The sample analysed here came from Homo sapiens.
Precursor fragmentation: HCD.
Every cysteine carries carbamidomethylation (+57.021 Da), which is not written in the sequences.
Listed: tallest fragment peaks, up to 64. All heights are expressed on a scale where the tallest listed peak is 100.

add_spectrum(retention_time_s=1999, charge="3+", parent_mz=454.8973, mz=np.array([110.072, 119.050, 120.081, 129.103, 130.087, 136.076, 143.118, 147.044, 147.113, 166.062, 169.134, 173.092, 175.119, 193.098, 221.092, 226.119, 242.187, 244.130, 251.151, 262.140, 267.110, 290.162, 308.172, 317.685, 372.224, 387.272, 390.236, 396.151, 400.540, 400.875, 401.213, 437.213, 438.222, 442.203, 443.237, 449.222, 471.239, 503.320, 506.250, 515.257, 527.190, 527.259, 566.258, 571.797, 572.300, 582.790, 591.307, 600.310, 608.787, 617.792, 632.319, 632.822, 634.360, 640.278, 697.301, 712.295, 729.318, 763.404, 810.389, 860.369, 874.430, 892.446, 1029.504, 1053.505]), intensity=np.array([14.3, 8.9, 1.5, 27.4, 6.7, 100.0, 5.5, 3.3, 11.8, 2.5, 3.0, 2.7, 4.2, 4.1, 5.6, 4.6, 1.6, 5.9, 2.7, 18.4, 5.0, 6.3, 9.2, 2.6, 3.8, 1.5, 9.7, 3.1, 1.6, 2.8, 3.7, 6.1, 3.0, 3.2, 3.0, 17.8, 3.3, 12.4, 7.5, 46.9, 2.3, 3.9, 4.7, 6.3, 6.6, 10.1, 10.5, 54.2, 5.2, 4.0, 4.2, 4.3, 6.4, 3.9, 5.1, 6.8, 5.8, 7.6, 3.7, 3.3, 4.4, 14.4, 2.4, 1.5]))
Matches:
1) YGIHEEMLKDK (0.99)
Modifications: none
Elemental formula: C60H95N15O19S
Precursor error: +3.8 ppm
Organism: Homo sapiens
Observed mass: 1361.670 Da
Annotation: 110.072 is Imm-H, 129.103 is y1-18, 130.087 is y1-17, 136.076 is Imm-Y, 147.113 is y1, 193.098 is a2, 221.092 is b2, 242.187 is int(LK), 244.130 is y2-18, 251.151 is int(IH), 262.140 is y2, 267.110 is int(HE), 308.172 is int(GIH), 317.685 is y5(2+), 372.224 is y3-18, 390.236 is y3, 396.151 is int(HEE), 400.540 is y10(3+), 437.213 is int(GIHE), 449.222 is p-17(3+), 471.239 is b4, 503.320 is y4, 506.250 is y8-18(2+), 515.257 is y8(2+), 527.190 is int(HEEM), 571.797 is y9(2+), 572.300 is y9(2+) iso1, 591.307 is y10-18(2+), 600.310 is y10(2+), 608.787 is b10(2+), 634.360 is y5, 729.318 is b6, 763.404 is y6, 860.369 is b7, 874.430 is y7-18, 892.446 is y7, 1029.504 is y8